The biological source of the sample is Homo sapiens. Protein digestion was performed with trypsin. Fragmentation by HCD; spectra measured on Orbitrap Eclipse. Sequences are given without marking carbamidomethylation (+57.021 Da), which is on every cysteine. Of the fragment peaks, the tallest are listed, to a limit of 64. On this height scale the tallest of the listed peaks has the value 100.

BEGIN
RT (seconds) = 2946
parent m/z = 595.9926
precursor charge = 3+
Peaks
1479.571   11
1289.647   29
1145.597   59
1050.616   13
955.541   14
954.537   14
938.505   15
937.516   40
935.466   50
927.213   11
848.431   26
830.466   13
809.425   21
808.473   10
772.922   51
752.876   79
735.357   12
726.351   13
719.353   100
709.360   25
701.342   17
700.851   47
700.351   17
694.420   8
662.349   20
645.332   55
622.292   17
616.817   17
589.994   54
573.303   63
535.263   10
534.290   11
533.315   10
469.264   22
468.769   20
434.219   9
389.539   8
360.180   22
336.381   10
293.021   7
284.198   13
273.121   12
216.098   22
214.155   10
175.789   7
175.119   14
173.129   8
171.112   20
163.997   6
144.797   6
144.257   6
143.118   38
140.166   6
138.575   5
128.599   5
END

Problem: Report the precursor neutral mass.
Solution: 1784.956 Da, i.e. (m/z − 1.00728) × 3.

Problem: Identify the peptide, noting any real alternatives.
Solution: QLSLRINELPSTMQR, 99%

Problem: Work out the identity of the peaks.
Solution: 175.119 = y1+, 214.155 = a2+, 360.180 = y6++, 434.219 = y3+, 468.769 = b8-H2O++, 469.264 = b8-NH3++, 535.263 = y4+, 589.994 = parent-H2O+++, 622.292 = y5+, 694.420 = b6-NH3+, 701.342 = y6-H2O+, 719.353 = y6+, 772.922 = y13++, 808.473 = b7-NH3+, 937.516 = b8-NH3+, 954.537 = b8+, 955.541 = b8+ 13C
Looks chimeric with: GLLSQGSPLSWEETKR/3 at m/z 596.65, with 171.112 = b2+, 284.198 = b3+, 662.349 = y5+, 848.431 = y6+, 1145.597 = y9+, 1289.647 = y11+